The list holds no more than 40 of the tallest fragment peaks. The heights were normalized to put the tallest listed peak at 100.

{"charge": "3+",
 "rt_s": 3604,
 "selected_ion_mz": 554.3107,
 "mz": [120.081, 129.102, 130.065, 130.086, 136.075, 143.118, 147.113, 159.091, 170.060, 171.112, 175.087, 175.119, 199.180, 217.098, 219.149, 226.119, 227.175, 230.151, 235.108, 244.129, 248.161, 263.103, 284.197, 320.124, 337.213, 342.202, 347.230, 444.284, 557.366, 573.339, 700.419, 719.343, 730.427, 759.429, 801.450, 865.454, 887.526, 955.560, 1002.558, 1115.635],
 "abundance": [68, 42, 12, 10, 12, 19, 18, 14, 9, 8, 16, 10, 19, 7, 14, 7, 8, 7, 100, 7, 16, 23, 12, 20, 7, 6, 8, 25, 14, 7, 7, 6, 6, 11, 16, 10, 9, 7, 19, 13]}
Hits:
#1 DFGLIIDKSDLPVTK (almost certain)
Modified residues: none
Mass error: +1.2 ppm
Bond coverage: 11 of 14
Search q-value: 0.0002
Source protein: Uncharacterized protein (RRG08_036876, A0AAE1AZJ1)
Residues: 230-244
Peak labels:
mz,ion
120.08,imm(F)
129.10,y1-18
130.09,y1-17
143.12,int. GL-28
147.11,y1
171.11,int. GL
199.18,int. LI-28
227.18,int. LI
230.15,y2-18
235.11,a2
244.13,int. DK
248.16,y2
263.10,b2
284.20,int. GLI
320.12,b3
342.20,int. IID
347.23,y3
444.28,y4
557.37,y5
759.43,y7
887.53,y8
1002.56,y9
1115.64,y10

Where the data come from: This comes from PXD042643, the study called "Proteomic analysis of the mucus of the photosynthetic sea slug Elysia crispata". This one is from Elysia crispata. Conditions of this sample: material: mucus; time: adult. enzyme=trypsin. Acquisition: HCD on Q Exactive.